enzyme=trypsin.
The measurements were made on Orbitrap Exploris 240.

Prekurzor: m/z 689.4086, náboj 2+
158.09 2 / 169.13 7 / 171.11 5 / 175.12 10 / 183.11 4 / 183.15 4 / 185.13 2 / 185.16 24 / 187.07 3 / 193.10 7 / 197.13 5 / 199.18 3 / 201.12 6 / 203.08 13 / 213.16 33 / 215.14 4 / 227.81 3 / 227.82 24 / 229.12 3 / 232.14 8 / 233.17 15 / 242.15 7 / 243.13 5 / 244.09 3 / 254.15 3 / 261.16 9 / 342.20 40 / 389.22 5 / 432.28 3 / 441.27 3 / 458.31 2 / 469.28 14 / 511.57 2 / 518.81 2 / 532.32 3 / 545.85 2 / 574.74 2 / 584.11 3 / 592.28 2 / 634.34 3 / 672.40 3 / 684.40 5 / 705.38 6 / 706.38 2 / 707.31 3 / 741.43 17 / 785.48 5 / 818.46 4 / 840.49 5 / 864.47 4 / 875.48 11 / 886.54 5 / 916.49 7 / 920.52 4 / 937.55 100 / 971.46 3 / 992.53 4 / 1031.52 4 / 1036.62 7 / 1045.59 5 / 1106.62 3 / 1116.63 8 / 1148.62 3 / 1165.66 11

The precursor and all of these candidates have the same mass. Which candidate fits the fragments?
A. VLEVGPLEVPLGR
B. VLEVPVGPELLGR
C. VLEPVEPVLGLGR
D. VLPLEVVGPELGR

Pick B, VLEVPVGPELLGR. Compare the matched b and y ions: 10 for A, 14 for B, 8 for C and 4 for D.

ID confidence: confident
Fragment assignments: y1 at 175.12 | y2 at 232.14 | y4 at 458.31 | y6 at 684.40 | y7 at 741.43 | y8 at 840.49 | y9 at 937.55 | y9++ at 469.28 | y10 at 1036.62 | y10++ at 518.81 | y11 at 1165.66 | b2 at 213.16 | b3 at 342.20 | b4 at 441.27 | y1-NH3 at 158.09 | a2 at 185.16 | VP-CO internal at 169.13 | LG internal at 171.11 | VP internal at 197.13 | EV-CO internal at 201.12 | LE-CO internal at 215.14 | EV internal at 229.12 | LE internal at 243.13 | PVG internal at 254.15